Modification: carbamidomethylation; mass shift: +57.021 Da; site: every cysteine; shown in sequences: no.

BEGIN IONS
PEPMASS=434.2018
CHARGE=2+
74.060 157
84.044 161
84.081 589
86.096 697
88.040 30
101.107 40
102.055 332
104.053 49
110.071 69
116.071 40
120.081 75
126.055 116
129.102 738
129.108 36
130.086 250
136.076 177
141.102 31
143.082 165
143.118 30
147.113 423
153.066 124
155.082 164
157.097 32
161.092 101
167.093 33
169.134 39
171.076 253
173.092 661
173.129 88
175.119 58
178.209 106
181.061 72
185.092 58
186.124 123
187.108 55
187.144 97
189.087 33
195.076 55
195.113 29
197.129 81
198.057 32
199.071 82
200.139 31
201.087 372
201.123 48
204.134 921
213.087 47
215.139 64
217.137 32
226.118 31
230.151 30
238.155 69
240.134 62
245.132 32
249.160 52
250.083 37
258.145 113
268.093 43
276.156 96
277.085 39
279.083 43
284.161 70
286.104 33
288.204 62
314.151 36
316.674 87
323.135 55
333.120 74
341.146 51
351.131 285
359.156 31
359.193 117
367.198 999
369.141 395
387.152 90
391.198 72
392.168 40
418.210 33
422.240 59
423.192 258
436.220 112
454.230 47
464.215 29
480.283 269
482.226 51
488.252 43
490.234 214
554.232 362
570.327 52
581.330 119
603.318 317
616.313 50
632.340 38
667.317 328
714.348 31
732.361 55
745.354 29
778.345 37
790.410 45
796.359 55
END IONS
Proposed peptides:
1. AEIMM[Oxidation]EK (0.98)
PTMs: oxidation on M5
Molecular formula: C35H62N8O13S2
Cleavages seen: 6 of 6
Measured neutral mass: 866.389 Da
Order not shown by the fragments: none
Ion assignments: y1-H2O at 129.102, imm(L/I) at 86.096, a2 at 173.092, imm(K-NH3) at 84.081, y1 at 147.113, b2 at 201.087, y4 at 554.232, imm(E) at 102.055, y5 at 667.317, y5-CH4SO at 603.318, y3 at 423.192, y1-NH3 at 130.086, y4-CH4SO at 490.234, imm(E-H2O) at 84.044, y3-CH4SO at 359.193, y2-H2O at 258.145, y2 at 276.156, y6-CH4SO at 732.361, y6 at 796.359, imm(M) at 104.053, imm(K) at 101.107, IMM[Oxidation] internal at 392.168, y6-H2O at 778.345

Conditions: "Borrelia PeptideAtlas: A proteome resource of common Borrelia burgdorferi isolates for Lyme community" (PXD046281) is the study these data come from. Sample origin: Borreliella burgdorferi.